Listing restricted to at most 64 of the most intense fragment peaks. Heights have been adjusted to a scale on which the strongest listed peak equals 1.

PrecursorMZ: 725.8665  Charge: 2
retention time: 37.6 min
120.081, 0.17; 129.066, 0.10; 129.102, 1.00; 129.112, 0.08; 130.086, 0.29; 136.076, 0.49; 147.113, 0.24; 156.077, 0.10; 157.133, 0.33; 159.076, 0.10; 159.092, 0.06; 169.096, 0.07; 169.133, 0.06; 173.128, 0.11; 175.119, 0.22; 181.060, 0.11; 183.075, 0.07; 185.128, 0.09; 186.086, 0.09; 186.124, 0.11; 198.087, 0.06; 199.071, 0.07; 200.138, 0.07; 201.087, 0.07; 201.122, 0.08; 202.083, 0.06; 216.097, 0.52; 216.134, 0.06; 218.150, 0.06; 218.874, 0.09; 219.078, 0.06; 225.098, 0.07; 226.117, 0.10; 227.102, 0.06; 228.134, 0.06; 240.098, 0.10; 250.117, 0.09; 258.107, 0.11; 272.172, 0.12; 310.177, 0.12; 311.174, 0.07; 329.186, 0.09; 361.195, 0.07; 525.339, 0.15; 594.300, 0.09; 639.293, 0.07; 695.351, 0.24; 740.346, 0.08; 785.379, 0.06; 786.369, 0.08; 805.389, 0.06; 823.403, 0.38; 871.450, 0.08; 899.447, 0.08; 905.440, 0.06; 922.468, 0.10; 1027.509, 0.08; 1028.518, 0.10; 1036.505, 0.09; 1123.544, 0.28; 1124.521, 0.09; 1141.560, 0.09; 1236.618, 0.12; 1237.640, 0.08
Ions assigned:
  129.102 y1-H2O
  129.112 imm(R)
  130.086 y1-NH3
  136.076 imm(Y)
  147.113 y1
  157.133 a2
  185.128 b2
  310.177 y2
  786.369 b8
  899.447 b9
  1027.509 b10
  1028.518 b10 13C
  1123.544 b11-H2O
  1124.521 b11-NH3
  1141.560 b11
Top hit: AIGDARDSLQNYK
Assignment confidence: 99%
PTMs: none; Molecular formula: C61H99N19O22; Intensity explained: 40%; Backbone bonds with an ion: 6 of 12; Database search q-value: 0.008; Measured neutral mass: 1449.718 Da; Stretches of unproven order: A1-I2, G3-S8

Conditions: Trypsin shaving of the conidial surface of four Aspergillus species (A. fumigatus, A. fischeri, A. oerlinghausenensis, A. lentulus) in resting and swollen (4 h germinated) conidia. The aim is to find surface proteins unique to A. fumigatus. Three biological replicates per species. The sample: material: conidial surface peptides (trypsin shaving); medium: potato dextrose agar. Cleavage enzyme: trypsin. Instrument for these spectra: Q Exactive HF.